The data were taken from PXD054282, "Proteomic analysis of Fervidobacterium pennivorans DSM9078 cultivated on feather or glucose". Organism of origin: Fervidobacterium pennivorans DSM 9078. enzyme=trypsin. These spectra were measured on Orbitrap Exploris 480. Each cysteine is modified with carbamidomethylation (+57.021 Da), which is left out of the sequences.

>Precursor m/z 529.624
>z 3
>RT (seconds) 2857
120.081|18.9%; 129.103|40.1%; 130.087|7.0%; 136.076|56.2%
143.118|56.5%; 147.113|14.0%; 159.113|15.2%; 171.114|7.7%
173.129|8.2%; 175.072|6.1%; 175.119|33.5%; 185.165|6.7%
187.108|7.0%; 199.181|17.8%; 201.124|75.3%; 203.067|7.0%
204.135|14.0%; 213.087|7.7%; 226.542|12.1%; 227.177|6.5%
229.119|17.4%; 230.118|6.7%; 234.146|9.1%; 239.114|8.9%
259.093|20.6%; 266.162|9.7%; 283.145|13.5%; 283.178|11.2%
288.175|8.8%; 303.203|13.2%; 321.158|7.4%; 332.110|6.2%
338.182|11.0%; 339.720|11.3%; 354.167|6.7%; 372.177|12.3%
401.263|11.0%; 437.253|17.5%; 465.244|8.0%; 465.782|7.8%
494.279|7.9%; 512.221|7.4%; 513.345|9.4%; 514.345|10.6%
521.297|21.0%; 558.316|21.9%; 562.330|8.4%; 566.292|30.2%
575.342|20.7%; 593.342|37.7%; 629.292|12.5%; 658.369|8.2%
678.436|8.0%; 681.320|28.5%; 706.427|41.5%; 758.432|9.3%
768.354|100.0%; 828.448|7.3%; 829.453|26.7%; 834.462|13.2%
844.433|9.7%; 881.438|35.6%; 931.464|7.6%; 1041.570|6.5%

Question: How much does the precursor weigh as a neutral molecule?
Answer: First m/z − 1.00728, then × 3: 1585.850 Da.

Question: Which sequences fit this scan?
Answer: KHDLVIISDEVYR
Estimated confidence: very strong, 99%
Not ruled out: nothing close

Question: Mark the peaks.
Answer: 175.119 y(1) +R, 338.182 y(2) +Y, 437.253 y(3) +V, 566.292 y(4) +E, 681.320 y(5) +D, 768.354 y(6) +S, 881.438 y(7) +I, 266.162 b(2) +KH, 593.342 b(5) +DLV, 706.427 b(6) +I, 321.158 y(2)-NH3, 678.436 a(6), 332.110 int SDE, 465.244 int HDLV, 136.076 imm Y